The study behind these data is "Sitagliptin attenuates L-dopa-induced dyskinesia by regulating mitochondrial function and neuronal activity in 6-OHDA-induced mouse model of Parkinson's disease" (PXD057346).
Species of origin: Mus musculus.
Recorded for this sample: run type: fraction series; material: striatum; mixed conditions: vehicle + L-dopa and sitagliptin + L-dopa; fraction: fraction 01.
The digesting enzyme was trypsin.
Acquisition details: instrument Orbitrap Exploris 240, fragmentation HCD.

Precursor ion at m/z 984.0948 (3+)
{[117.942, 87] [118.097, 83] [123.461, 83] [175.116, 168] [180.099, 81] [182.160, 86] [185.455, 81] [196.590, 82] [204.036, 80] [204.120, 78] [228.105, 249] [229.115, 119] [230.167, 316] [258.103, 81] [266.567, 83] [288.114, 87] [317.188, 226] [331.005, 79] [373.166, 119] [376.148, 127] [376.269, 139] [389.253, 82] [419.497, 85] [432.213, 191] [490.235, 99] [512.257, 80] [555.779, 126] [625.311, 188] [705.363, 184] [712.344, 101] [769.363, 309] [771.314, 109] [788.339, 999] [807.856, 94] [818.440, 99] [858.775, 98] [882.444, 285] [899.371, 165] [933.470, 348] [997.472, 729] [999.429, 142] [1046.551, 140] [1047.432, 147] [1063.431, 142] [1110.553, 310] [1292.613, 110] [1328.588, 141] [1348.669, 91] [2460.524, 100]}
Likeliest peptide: [+229.1629]-M[+15.9949]FTSGIDLMDM[+15.9949]ASELMQPSGDDAAR [45%]; [+229.1629]-M[+15.9949]FTSGIDLM[+15.9949]DMASELMQPSGDDAAR [30%]; [+229.1629]-M[+15.9949]FTSGIDLMDMASELM[+15.9949]QPSGDDAAR [15%]
Source protein: Delta(3,5)-Delta(2,4)-dienoyl-CoA isomerase, mitochondrial (Ech1, O35459); Location: 112-136; Taxon: Mus musculus
Assigned peaks, assuming the first:
175.116 → y1
229.115 → internal ID
230.167 → intact tag
258.103 → internal DAA
288.114 → internal ASE
317.188 → y3
373.166 → internal SGID
432.213 → y4
625.311 → b3
705.363 → b5-64
712.344 → b4
769.363 → b5
771.314 → y8-17
788.339 → y8
882.444 → b6
899.371 → y9-17
933.470 → b7-64
997.472 → b7
1046.551 → b8-64
1047.432 → y10
1110.553 → b8
1292.613 → b10-64